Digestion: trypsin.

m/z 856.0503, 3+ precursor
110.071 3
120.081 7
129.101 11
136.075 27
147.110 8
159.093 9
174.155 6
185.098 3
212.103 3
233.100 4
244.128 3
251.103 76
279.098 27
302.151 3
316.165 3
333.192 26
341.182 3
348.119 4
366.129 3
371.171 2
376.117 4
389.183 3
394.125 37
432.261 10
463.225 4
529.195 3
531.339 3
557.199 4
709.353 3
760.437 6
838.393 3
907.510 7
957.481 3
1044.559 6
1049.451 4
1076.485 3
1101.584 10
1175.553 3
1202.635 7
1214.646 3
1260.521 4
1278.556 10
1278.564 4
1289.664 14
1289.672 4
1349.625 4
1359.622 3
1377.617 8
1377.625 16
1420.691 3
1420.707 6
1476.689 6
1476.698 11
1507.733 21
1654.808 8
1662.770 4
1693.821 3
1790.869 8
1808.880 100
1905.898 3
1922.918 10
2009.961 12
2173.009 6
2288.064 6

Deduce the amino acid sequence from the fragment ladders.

The precursor at m/z 856.0503, charge 3+, has a neutral mass of 2565.129 Da.

y-ion series, C-terminus onward, starting at 19.018 (water plus a proton):
y1 147.110: +128.092 = K
y2 333.192: +186.082 = W
y3 432.261: +99.069 = V
y? 760.437: +328.176 = a gap that this step does not resolve
y? 907.510: +147.073 = F
y? 1044.559: +137.049 = H
y? 1101.584: +57.025 = G
y? 1202.635: +101.051 = T
y? 1289.664: +87.029 = S
y? 1420.707: +131.043 = M
y? 1507.733: +87.026 = S
y? 1654.808: +147.075 = F
y? 1808.880: +154.072 = a gap consistent with G + P
y? 1922.918: +114.038 = N
y? 2009.961: +87.043 = S
y? 2173.009: +163.048 = Y
What remains between the final y ion and the whole peptide (MH+)? 393.13 = a gap that this step does not resolve

From a start of one proton (1.007), the b ions read from the N-terminal end:
b2 279.098: +278.091 = a gap consistent with D + Y, or F + M, or M + M(+15.99)
b3 394.125: +115.027 = D

What the steps support is (278.091 Da)DYSN(154.072 Da)FSMSTGHF(328.176 Da)VWK; they leave the rest open.

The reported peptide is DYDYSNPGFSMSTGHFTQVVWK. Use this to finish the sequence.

278.091 = DY (calculated 278.090)
154.072 = PG (calculated 154.074)
328.176 = TQV (calculated 328.175)
Peptide mass: 2565.127 Da (calculated).

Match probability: 0.99
Fragment assignments: 1808.880 is y16, 251.103 is a2, 394.125 is b3, 136.075 is imm Y, 279.098 is b2, 333.192 is y2, 1507.733 is y13, 1289.664 is y11, 2009.961 is y18, 129.101 is y1-H2O, 1922.918 is y17, 1101.584 is y9, 432.261 is y3, 159.093 is imm W, 1654.808 is y14, 147.110 is y1, 1790.869 is y16-H2O, 120.081 is imm F, 1202.635 is y10, 907.510 is y7, 760.437 is y6, 1420.707 is y12, 1044.559 is y8, 2173.009 is y19, 2288.064 is y20, 376.117 is b3-H2O, 1693.821 is y15-H2O, 529.195 is internal YDYS, 389.183 is internal PGFS, 366.129 is a3, 1905.898 is y17-NH3, 302.151 is internal PGF, 316.165 is y2-NH3, 110.071 is imm H, 212.103 is internal NP